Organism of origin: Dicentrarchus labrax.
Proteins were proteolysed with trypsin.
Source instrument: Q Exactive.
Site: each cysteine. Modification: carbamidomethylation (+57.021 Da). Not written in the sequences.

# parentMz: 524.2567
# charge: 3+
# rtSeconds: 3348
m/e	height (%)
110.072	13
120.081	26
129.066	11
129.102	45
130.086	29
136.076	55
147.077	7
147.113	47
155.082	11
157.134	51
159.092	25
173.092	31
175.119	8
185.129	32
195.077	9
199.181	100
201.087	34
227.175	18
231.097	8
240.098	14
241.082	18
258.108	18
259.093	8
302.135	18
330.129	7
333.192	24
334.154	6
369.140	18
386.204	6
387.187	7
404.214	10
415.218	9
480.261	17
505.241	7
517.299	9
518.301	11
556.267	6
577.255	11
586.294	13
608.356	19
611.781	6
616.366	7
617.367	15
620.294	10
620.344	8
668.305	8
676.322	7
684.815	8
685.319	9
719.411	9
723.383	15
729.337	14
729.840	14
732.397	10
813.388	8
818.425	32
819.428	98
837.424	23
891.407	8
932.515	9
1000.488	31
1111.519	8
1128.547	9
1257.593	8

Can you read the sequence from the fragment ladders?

Precursor m/z 524.2567 at 3+ works out to 1569.748 Da neutral mass.

In the y series, reading runs from the C-terminus and begins at water plus a proton (19.018):
y1 147.113: +128.095 = K
y2 333.192: +186.079 = W
y3 480.261: +147.069 = F
y4 608.356: +128.095 = K
y5 723.383: +115.027 = D
y6 837.424: +114.041 = N
y7 1000.488: +163.064 = Y
y8 1128.547: +128.059 = Q
y9 1257.593: +129.046 = E
MH+ exceeds the last y ion by 313.16, corresponding to a stretch of undetermined residues

So far the sequence reads (313.16 Da)EQYNDKFWK, with masses in place of the unread parts.

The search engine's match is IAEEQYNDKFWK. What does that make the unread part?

313.16: IAE, 313.164 by calculation
Peptide mass: 1569.746 Da (calculated).

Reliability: 99%
Peak annotations: 120.081 = imm(F), 129.102 = y1-H2O, 130.086 = y1-NH3, 136.076 = imm(Y), 147.113 = y1, 157.134 = a2, 159.092 = imm(W), 173.092 = internal AE-CO, 185.129 = b2, 201.087 = internal AE, 231.097 = internal EE-CO, 240.098 = internal EQ-H2O, 241.082 = internal EE-H2O, 258.108 = internal EQ, 259.093 = internal EE, 330.129 = internal AEE, 333.192 = y2, 334.154 = internal FW, 480.261 = y3, 505.241 = internal NDKF, 556.267 = y8-NH3++, 608.356 = y4, 620.294 = y9-H2O++, 684.815 = y10-H2O++, 685.319 = y10-H2O++ 13C, 723.383 = y5, 729.337 = y11++, 729.840 = y11++ 13C, 837.424 = y6, 1000.488 = y7, 1111.519 = y8-NH3, 1128.547 = y8, 1257.593 = y9